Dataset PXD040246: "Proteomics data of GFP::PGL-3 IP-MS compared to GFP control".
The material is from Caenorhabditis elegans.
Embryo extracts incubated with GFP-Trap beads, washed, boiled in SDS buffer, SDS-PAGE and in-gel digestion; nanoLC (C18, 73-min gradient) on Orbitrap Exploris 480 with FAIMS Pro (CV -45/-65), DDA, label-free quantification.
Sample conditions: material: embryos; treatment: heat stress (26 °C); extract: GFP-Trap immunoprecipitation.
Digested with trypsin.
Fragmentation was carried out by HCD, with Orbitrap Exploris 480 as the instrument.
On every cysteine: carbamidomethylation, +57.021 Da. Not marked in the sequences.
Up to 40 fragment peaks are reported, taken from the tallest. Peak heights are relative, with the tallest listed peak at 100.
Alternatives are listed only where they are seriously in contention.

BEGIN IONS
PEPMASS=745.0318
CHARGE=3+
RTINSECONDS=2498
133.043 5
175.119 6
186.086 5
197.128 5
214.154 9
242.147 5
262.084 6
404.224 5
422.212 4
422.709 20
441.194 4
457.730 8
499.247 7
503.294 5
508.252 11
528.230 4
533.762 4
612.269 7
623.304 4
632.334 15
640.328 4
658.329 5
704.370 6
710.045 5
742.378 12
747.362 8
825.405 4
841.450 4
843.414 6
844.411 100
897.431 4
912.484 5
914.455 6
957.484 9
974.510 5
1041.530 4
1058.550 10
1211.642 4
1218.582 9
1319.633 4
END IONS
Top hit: QITDSLGQATCTLPDEVTQR (confidence 0.99)
Modified residues: only the fixed ones
Elemental formula: C91H153N27O36S
Theoretical neutral mass: 2232.0692 Da
Mass error: +1.9 ppm
Explained intensity: 74%
Bond coverage: 13 of 19
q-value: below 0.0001
Observed mass: 2232.074 Da
Assignments: 133.043 [imm(C(cam))], 175.119 [y1], 186.086 [internal GQ], 214.154 [a2], 242.147 [b2], 262.084 [internal TC], 404.224 [y3], 422.709 [y7^2+], 441.194 [b4-17], 503.294 [y4], 528.230 [b5-17], 632.334 [y5], 640.328 [b6-18], 658.329 [b6], 747.362 [y6], 825.405 [b8-18], 843.414 [b8], 844.411 [y7], 897.431 [b9-17], 914.455 [b9], 957.484 [y8], 1041.530 [y9-17], 1058.550 [y9], 1218.582 [y10], 1319.633 [y11]